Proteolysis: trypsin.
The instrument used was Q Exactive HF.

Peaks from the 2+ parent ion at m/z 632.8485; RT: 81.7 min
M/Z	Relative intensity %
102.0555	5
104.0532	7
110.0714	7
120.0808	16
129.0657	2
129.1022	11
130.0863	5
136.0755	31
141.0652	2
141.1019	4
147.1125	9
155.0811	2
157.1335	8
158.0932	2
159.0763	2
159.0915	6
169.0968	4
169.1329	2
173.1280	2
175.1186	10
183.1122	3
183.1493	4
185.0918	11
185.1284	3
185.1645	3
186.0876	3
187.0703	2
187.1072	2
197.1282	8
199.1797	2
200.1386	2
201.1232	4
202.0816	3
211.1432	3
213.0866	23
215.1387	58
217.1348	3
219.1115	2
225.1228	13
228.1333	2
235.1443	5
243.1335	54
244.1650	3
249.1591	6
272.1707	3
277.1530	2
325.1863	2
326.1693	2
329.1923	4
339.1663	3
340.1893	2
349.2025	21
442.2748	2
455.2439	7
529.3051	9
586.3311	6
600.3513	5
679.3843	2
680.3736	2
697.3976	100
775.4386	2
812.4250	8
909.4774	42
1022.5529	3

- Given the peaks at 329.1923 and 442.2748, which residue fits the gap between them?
  The residue matching the gap of 113.0825 is leucine or isoleucine (L/I), residue mass 113.0841.

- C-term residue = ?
  Residue: arginine (R).

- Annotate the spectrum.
  y1 = 175.1186, y2 = 272.1707, y3 = 329.1923, y4 = 442.2748, y5 = 529.3051, y6 = 600.3513, y7 = 697.3976, y7++ = 349.2025, y8 = 812.4250, y9 = 909.4774, y9++ = 455.2439, y10 = 1022.5529, b2 = 243.1335, y1-NH3 = 158.0932, y7-H2O = 679.3843, y7-NH3 = 680.3736, b2-H2O = 225.1228, a1 = 102.0555, a2 = 215.1387, int(AS-H2O) = 141.0652, int(PA-CO) = 141.1019, int(GP) = 155.0811, int(AS) = 159.0763, int(PA) = 169.0968, int(SL-CO) = 173.1280, int(SL-H2O) = 183.1122, int(LP-CO) = 183.1493, int(PD-CO) = 185.0918, int(SL) = 201.1232, int(LP) = 211.1432, int(PD) = 213.0866, int(LPD) = 326.1693

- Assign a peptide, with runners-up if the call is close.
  {"ELLPDPASLGPR": "confident"}

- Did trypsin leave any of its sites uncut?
  None.